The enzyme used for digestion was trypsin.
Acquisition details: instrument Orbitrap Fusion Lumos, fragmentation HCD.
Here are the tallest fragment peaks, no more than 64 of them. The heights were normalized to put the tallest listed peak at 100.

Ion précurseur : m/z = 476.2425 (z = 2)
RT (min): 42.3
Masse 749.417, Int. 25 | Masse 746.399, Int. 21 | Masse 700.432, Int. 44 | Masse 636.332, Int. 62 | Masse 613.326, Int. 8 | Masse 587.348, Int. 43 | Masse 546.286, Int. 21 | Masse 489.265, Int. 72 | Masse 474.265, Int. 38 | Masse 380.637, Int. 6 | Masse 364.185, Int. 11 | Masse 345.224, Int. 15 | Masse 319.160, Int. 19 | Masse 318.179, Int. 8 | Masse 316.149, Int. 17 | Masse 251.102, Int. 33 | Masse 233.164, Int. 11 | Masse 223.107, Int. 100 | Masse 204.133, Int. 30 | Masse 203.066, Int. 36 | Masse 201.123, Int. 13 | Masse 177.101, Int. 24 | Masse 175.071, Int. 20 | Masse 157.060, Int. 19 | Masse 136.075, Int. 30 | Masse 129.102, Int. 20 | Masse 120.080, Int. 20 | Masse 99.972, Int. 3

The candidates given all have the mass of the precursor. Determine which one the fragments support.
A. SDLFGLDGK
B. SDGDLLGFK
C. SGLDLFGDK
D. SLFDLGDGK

A

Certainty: 99%
Peak labels:
204.13 y2
319.16 y3
489.27 y5
636.33 y6
749.42 y7
203.07 b2
316.15 b3
129.10 y1-H2O
175.07 a2
318.18 int(LFG)
120.08 imm(F)